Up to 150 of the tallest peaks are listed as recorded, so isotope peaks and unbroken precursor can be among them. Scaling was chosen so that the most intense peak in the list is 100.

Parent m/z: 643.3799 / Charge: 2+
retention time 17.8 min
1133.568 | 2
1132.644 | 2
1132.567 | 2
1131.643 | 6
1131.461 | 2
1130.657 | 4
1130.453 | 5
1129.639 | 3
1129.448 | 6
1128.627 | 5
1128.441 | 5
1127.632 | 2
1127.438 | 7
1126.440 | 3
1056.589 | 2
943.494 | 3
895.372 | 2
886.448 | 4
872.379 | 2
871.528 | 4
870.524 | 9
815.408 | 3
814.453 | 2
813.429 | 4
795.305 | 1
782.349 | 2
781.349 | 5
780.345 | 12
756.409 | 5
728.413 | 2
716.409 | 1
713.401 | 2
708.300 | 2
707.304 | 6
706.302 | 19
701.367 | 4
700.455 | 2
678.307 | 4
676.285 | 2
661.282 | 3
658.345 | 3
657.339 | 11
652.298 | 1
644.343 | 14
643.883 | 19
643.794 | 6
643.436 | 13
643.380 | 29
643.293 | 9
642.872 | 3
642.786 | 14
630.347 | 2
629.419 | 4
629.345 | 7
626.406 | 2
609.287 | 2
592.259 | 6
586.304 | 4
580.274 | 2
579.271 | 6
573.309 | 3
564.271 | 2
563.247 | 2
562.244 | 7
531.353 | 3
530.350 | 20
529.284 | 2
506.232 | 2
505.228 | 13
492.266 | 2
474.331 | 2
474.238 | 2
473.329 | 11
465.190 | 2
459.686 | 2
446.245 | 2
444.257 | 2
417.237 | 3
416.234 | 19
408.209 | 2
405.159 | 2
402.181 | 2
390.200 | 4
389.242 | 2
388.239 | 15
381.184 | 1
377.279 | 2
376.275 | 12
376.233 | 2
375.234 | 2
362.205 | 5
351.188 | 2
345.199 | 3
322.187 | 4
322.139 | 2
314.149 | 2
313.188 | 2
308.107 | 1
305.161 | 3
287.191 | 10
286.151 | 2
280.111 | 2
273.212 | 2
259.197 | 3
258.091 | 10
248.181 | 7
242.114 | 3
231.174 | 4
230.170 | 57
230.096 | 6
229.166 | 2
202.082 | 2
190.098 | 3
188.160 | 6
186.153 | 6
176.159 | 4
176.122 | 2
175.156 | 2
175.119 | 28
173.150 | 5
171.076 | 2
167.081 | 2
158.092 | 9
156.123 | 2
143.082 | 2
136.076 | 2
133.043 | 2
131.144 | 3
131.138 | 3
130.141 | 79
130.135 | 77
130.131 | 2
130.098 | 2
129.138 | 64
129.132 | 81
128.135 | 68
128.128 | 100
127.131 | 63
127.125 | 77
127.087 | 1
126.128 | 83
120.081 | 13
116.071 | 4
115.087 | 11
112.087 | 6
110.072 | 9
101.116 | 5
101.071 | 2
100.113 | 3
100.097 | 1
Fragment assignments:
376.28: y1 +K[TMT6plex]
473.33: y2 +P
530.35: y3 +G
629.42: y4 +V
700.46: y5 +A
870.52: y7 +P[Oxidation]G
287.19: b1 +[TMT6plex]-G
416.23: b2 +E
529.28: b3 +P[Oxidation]
586.30: b4 +G
657.34: b5 +A
756.41: b6 +V
813.43: b7 +G
259.20: a1
388.24: a2
629.35: a5
728.41: a6
643.38: parent^2
242.11: internal-P[Oxidation]GA
230.17: intact tag
126.13: reporter
127.13: reporter
127.13: reporter
128.13: reporter
128.14: reporter
129.13: reporter
129.14: reporter
130.13: reporter
130.14: reporter
130.14: reporter
131.14: reporter
131.14: reporter
231.17: intact tag isotope
377.28: y1 isotope
389.24: a2 isotope
417.24: b2 isotope
474.33: y2 isotope
531.35: y3 isotope
630.35: a5 isotope
643.88: parent^2 isotope
658.35: b5 isotope
871.53: y7 isotope
Possible sequences:
1) [TMT6plex]-GEP[Oxidation]GAVGPK[TMT6plex]	90%
Mods: a TMT 6/10/11-plex tag on the N-terminus, oxidation on P3 and a TMT 6/10/11-plex tag on K9
Chemical formula: C51[13C]8H98N12[15N]2O17
Intensity explained: 68%
From protein: Collagen alpha-2(VIII) chain (COL8A2, P25067)
Protein positions: 264-272
Organism: Homo sapiens
Order not shown by the fragments: none

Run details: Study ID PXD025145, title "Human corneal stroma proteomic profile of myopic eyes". The sample was sourced from Homo sapiens. Sample details: run type: fraction series; material: corneal stroma tissue (surgical lenticule); clinical group: myopia; tmt channels: low myopia (3 pools) and high myopia (3 pools); fraction: fraction 5. The enzyme used for digestion was trypsin. Data were collected with HCD fragmentation on Q Exactive.